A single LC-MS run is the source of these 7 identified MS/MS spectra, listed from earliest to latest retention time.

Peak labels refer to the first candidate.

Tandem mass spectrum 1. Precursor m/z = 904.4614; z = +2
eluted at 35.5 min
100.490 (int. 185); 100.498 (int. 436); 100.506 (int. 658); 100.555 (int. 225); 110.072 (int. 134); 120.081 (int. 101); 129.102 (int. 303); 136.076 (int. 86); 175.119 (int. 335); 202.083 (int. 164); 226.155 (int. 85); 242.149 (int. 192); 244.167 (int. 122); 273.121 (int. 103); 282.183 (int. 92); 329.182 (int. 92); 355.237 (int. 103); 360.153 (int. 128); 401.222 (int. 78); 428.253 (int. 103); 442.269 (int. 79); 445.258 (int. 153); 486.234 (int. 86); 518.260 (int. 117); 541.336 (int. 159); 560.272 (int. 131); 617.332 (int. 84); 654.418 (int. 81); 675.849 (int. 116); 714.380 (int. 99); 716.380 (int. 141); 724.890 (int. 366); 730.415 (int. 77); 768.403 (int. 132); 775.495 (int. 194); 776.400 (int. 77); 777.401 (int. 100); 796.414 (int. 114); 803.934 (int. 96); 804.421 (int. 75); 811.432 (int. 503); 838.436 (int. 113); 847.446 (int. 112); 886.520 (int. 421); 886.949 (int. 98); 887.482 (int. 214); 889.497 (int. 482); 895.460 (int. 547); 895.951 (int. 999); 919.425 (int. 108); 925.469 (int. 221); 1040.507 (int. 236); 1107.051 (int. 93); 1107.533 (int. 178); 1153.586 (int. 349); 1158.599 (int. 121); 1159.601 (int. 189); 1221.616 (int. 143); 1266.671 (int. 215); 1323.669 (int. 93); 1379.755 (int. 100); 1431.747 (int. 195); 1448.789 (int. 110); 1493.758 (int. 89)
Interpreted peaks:
175.119,y1 +R
889.497,y7
1448.789,y12
724.890,y12 2+
768.403,y13 2+ +S
803.934,y14 2+ +A
847.446,y15 2+ +S
202.083,b2 +NS
273.121,b3 +A
360.153,b4 +S
919.425,b9
401.222,y3-NH3
1221.616,y10-NH3
1431.747,y12-NH3
716.380,y12-NH3 2+
838.436,y15-H2O 2+
895.460,p-H2O 2+
895.951,p-NH3 2+
560.272,int(PISFD)
120.081,imm(F)
Possible peptides:
1. NSASPISFDMLLNSRR: 90%
Precursor error: +2.0 ppm | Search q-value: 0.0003 | Source protein: Gliding motility associated protein GldN (Celly_0756, F0RCB1) | Neutral mass: 1806.908 Da
Apparently also in the isolation window: VSIQLIIDNPPVAEGNK [z=2] - b4 428.253, y5 518.260, b5 541.336, y6 617.332, b6 654.418, y7 714.380, y8 811.432, y10 1040.507, y11 1153.586, y12 1266.671, y13 1379.755

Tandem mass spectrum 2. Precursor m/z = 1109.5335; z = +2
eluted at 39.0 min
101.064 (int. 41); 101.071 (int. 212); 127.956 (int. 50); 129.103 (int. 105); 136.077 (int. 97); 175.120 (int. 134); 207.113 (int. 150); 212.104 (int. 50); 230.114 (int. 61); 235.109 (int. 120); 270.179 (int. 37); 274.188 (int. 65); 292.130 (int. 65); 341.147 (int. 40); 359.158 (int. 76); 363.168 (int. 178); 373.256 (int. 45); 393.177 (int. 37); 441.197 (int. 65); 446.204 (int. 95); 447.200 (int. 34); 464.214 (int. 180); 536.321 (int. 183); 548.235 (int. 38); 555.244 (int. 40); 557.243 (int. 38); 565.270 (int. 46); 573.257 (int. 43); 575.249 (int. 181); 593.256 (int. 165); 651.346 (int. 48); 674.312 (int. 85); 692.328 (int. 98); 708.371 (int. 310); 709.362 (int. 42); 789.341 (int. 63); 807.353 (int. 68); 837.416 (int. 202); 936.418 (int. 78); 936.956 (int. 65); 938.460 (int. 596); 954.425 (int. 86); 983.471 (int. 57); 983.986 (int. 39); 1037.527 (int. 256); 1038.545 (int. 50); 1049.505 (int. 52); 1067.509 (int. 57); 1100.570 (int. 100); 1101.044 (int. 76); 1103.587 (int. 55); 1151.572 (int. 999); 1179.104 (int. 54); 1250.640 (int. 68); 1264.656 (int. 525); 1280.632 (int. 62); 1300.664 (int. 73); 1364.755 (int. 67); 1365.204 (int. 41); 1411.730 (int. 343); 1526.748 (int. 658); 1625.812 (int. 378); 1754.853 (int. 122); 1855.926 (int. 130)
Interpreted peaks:
175.120,y1 +R
274.188,y2 +V
373.256,y3 +V
536.321,y4 +Y
651.346,y5 +D
708.371,y6 +G
837.416,y7 +E
938.460,y8 +T
1037.527,y9 +V
1151.572,y10 +N
1264.656,y11 +I
1411.730,y12 +F
1526.748,y13 +D
1625.812,y14 +V
1754.853,y15 +E
1855.926,y16 +T
235.109,b2 +AY
363.168,b3 +Q
464.214,b4 +T
593.256,b5 +E
692.328,b6 +V
807.353,b7 +D
954.425,b8 +F
1067.509,b9 +I
1280.632,b11 +NV
983.471,y17-H2O 2+
983.986,y17-NH3 2+
446.204,b4-H2O
575.249,b5-H2O
674.312,b6-H2O
789.341,b7-H2O
936.418,b8-H2O
1049.505,b9-H2O
207.113,a2
212.104,int(QT-H2O)
230.114,int(QT)
292.130,int(YQ)
341.147,int(QTE-H2O)
359.158,int(QTE)
393.177,int(YQT)
101.071,imm(Q)
136.077,imm(Y)
Possible peptides:
1. AYQTEVDFINVTEGDYVVR: 90%
Precursor error: -2.9 ppm | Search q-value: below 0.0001 | Source protein: Conserved repeat domain protein (Celly_3091, F0RDG6) | Neutral mass: 2217.052 Da

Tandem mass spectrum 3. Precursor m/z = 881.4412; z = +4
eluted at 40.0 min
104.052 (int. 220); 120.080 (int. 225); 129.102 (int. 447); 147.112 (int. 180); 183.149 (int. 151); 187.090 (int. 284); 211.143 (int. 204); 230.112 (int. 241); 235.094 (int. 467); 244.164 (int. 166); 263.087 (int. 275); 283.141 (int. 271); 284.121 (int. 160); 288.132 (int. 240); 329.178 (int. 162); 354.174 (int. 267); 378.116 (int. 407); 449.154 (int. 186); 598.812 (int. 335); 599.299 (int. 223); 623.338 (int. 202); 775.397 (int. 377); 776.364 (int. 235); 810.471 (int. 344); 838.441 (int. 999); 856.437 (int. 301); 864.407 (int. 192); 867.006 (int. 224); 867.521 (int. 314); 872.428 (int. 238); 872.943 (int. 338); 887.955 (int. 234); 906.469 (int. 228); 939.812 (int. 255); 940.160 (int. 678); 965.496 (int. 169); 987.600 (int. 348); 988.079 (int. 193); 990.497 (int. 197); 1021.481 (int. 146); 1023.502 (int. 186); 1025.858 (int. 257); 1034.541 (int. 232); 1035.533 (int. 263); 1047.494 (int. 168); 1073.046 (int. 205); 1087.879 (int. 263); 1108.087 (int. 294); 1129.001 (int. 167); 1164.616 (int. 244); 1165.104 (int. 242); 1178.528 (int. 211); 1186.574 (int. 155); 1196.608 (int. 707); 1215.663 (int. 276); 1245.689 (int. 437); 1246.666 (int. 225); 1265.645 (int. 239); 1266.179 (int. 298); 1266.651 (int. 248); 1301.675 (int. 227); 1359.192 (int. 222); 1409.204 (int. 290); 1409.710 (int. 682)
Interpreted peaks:
147.112,y1 +K
1023.502,y10
1186.574,y11 +Y
965.496,y18 2+
1108.087,y21 2+ +ATI
1164.616,y22 2+ +L
1409.204,y27 2+
939.812,y27 3+
263.087,b2 +MM
378.116,b3 +D
449.154,b4 +A
129.102,y1-H2O
235.094,a2
104.052,imm(M)
120.080,imm(F)
1409.710,y27 2+ M+1
Possible peptides:
1. MMDASGITDATTLATIKTSLGKEYGTEGLANSFK: 90%
Precursor error: +2.5 ppm | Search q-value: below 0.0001 | Source protein: Cardiolipin synthetase (Celly_0166, F0RGH6) | Neutral mass: 3521.736 Da

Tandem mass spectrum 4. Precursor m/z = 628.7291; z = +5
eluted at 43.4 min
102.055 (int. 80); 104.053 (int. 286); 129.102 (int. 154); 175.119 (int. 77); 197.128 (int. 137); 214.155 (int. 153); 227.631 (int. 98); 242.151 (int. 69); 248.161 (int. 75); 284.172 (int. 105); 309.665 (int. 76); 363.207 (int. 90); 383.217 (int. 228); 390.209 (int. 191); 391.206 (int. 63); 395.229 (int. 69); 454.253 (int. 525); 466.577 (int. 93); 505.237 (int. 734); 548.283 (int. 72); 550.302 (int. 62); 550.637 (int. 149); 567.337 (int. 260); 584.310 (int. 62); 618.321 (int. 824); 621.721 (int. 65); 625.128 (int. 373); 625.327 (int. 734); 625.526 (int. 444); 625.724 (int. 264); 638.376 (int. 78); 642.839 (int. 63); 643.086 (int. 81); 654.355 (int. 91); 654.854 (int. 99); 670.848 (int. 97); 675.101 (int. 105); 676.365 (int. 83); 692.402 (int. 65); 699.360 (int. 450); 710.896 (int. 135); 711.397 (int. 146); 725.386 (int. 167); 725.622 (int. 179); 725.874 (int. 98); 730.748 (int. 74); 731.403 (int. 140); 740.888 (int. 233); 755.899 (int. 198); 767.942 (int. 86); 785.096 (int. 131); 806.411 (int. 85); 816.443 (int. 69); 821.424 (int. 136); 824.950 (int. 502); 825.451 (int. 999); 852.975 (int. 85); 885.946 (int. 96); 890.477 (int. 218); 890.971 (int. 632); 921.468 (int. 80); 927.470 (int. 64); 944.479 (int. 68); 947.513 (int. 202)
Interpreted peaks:
175.119,y1 +R
383.217,y3 +HA
454.253,y4 +A
227.631,y4 2+
567.337,y5 +I
284.172,y5 2+
638.376,y6 +A
363.207,y7 2+ +S
927.470,y9 +SD
670.848,y13 2+
699.360,y14 2+ +G
466.577,y14 3+
755.899,y15 2+ +L
821.424,y16 2+ +M
885.946,y17 2+ +E
921.468,y18 2+ +A
242.151,b2 +QL
584.310,b10-H2O 2+
676.365,b12-H2O 2+
740.888,b13-H2O 2+
806.411,b14-H2O 2+
214.155,a2
625.128,p-H2O 5+
625.327,p-NH3 5+
102.055,imm(E)
104.053,imm(M)
625.526,p-NH3 5+ M+1
625.724,p-NH3 5+ M+2
Possible peptides:
1. QLTTEERVVELAEMLGGKDLSDSAIAHAR: 99%
Precursor error: +3.6 ppm | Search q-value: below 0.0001 | Source protein: DNA repair protein RecN (Celly_3289, F0RF89) | Neutral mass: 3138.609 Da
Apparently also in the isolation window: TKVKLDEIDHQILDMLIDNTR [z=4] - y3 390.209, y4 505.237, y5 618.321, y6 731.403

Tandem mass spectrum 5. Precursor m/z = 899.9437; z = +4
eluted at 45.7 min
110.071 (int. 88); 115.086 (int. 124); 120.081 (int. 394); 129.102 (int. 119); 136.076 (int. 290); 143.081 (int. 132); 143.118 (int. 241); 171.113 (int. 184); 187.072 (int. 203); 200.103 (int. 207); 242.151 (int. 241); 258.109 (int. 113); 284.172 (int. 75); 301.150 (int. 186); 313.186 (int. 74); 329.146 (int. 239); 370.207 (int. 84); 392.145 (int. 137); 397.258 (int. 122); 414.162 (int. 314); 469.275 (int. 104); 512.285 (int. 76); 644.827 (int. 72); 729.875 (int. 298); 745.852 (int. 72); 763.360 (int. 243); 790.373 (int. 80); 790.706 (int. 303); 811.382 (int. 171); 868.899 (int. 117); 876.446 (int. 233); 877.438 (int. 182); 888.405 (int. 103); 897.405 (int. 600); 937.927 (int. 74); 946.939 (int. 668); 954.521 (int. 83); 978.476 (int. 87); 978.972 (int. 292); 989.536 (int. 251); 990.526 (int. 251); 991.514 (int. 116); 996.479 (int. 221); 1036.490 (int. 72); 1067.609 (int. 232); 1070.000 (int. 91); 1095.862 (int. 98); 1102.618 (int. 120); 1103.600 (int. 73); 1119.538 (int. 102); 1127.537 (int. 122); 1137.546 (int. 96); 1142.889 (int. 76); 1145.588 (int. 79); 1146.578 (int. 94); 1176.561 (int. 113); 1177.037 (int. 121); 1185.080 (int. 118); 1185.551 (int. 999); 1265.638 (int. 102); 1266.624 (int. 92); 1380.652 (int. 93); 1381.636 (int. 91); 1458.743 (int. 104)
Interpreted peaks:
284.172,y2 +HK
397.258,y3 +L
512.285,y4 +D
1145.588,y9
745.852,y12 2+ +SEE
811.382,y13 2+ +M
868.899,y14 2+ +D
897.405,y15 2+ +G
946.939,y16 2+ +V
996.479,y17 2+ +V
1070.000,y18 2+ +F
1127.537,y19 2+ +D
1142.889,y30 3+
171.113,b2 +AV
242.151,b3 +A
313.186,b4 +A
370.207,b5 +G
469.275,b6 +V
954.521,b10
1067.609,b11 +I
1458.743,b14 +FED
729.875,b14 2+
129.102,y1-H2O
888.405,y15-H2O 2+
937.927,y16-H2O 2+
143.118,a2
115.086,int(AA-CO)
143.081,int(AA)
200.103,int(AAG)
392.145,int(FED)
110.071,imm(H)
120.081,imm(F)
136.076,imm(Y)
Possible peptides:
1. AVAAGVLEKDIFEDFVVGDMSEENYDKIDLHK: 99%
Precursor error: +1.8 ppm | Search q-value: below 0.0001 | Source protein: Isoleucine--tRNA ligase (ileS, F0REU4) | Neutral mass: 3595.746 Da

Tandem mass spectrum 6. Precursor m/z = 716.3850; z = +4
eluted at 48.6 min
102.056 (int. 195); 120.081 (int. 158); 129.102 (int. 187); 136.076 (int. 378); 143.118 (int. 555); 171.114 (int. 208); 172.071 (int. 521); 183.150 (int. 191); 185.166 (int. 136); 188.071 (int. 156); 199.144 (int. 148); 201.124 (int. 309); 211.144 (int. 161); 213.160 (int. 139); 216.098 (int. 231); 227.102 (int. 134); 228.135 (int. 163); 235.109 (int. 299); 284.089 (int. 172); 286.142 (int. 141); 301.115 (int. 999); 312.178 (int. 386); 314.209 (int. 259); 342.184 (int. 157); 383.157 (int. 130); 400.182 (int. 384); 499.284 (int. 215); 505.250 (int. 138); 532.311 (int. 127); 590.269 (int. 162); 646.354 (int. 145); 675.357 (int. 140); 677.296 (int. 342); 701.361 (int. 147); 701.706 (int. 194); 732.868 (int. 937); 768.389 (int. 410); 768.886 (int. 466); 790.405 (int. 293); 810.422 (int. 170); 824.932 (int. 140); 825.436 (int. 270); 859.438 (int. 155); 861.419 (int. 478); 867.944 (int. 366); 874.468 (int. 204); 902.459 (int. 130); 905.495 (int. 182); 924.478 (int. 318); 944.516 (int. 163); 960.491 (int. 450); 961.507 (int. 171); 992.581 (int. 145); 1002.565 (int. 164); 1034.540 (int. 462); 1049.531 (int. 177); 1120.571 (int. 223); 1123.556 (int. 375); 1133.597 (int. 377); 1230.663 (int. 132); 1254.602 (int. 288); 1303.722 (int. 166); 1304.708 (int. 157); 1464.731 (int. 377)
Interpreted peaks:
905.495,y8
1034.540,y9 +E
1133.597,y10 +V
1303.722,y12 +GL
810.422,y15 2+ +NTT
867.944,y16 2+ +D
924.478,y17 2+ +I
171.114,b2 +AV
499.284,b5 +TNI
646.354,b6 +F
944.516,b9 +INA
129.102,y1-H2O
859.438,y16-NH3 2+
1230.663,y23-NH3 2+
143.118,a2
102.056,imm(E)
120.081,imm(F)
Possible peptides:
1. AVTNIFINAAIDNTTGLVEDTSVDIKK: 90%
Precursor error: +3.0 ppm | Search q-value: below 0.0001 | Source protein: Putative outer membrane protein (Celly_1932, F0RD54) | Neutral mass: 2861.511 Da
Apparently also in the isolation window: NGEVVIAPIMYVALSYDHR [z=3] - b2 172.071, b3 301.115, y2 312.178, b4 400.182, y4 590.269, y5 677.296, y7 861.419, y8 960.491, y9 1123.556, y12 1464.731

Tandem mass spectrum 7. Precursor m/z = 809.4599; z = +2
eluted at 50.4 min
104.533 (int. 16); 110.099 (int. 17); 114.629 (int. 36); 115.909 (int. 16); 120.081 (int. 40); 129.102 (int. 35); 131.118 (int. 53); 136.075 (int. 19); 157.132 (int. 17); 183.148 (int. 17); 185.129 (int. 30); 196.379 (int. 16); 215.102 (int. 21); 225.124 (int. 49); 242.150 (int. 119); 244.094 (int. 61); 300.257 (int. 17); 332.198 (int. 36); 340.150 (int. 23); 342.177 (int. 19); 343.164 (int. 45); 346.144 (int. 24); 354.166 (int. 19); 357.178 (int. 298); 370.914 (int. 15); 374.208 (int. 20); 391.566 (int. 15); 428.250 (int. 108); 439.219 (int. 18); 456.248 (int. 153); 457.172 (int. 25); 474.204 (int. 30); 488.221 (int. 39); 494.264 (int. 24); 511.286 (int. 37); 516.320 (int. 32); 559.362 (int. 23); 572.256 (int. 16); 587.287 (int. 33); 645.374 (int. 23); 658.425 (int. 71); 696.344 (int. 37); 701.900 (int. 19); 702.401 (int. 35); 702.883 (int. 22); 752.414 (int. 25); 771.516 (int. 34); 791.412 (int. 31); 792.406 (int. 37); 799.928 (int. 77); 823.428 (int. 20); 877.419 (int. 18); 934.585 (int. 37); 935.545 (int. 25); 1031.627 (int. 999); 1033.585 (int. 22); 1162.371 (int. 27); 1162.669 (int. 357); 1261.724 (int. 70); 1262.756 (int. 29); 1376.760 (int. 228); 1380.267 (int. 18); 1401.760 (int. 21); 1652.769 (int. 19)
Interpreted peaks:
559.362,y5
658.425,y6 +V
771.516,y7 +I
934.585,y8 +Y
1031.627,y9 +P
516.320,y9 2+
1162.669,y10 +M
1261.724,y11 +V
1376.760,y12 +D
242.150,b2 +LQ
357.178,b3 +D
456.248,b4 +V
587.287,b5 +M
225.124,b2-NH3
340.150,b3-NH3
439.219,b4-NH3
428.250,a4
215.102,int(DV)
244.094,int(QD)
343.164,int(QDV)
346.144,int(DVM)
374.208,int(PYI)
474.204,int(QDVM)
136.075,imm(Y)
Possible peptides:
1. LQDVMPYIVTAVLR: 99%
Precursor error: +5.7 ppm | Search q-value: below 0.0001 | Source protein: GAF domain-containing protein (Celly_1628, F0RAA8) | Neutral mass: 1616.905 Da

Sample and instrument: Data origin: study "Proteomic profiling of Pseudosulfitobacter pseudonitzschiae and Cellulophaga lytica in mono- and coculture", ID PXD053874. Species in the dataset: Cellulophaga lytica and Pseudosulfitobacter pseudonitzschiae. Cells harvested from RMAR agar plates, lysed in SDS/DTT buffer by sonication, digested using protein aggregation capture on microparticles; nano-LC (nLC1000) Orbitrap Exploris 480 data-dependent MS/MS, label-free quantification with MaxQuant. Sample details: material: cells from agar colonies; medium: RMAR agar (1.2% agar). Peptides were produced with trypsin as the protease. For these measurements the instrument was Orbitrap Exploris 480 and fragmentation was done by HCD.